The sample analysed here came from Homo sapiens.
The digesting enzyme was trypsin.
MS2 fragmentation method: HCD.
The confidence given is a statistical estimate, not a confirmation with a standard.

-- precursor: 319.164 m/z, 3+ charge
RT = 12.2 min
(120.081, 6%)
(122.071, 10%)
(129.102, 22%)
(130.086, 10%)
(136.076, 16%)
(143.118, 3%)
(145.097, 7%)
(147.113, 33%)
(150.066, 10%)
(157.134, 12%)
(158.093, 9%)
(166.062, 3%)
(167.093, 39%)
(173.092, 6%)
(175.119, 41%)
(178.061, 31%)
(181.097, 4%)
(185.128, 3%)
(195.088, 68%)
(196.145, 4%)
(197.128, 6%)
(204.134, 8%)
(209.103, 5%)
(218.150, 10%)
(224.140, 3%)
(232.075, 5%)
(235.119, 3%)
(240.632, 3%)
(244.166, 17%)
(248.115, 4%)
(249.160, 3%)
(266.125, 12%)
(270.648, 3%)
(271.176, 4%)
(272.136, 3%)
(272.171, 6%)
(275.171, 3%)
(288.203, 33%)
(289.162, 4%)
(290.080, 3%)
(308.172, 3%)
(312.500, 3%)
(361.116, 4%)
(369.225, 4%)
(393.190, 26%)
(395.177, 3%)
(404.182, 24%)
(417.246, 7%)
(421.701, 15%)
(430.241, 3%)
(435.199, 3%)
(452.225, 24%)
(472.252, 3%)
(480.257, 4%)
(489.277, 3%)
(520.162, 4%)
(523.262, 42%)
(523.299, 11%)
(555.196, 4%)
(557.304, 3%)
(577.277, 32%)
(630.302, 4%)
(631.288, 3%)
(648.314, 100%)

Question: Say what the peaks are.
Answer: 175.119 -> y1 +R, 288.203 -> y2 +L, 417.246 -> y3 +E, 577.277 -> y4 +C(cam), 648.314 -> y5 +A, 393.190 -> y6 2+ +H, 421.701 -> y7 2+ +G, 308.172 -> b3 +IGH, 158.093 -> y1-NH3, 271.176 -> y2-NH3, 630.302 -> y5-H2O, 631.288 -> y5-NH3, 143.118 -> a2, 266.125 -> GHA internal, 361.116 -> AC(cam)E internal

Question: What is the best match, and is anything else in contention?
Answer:
#1 IGHAC(cam)ELR	very strong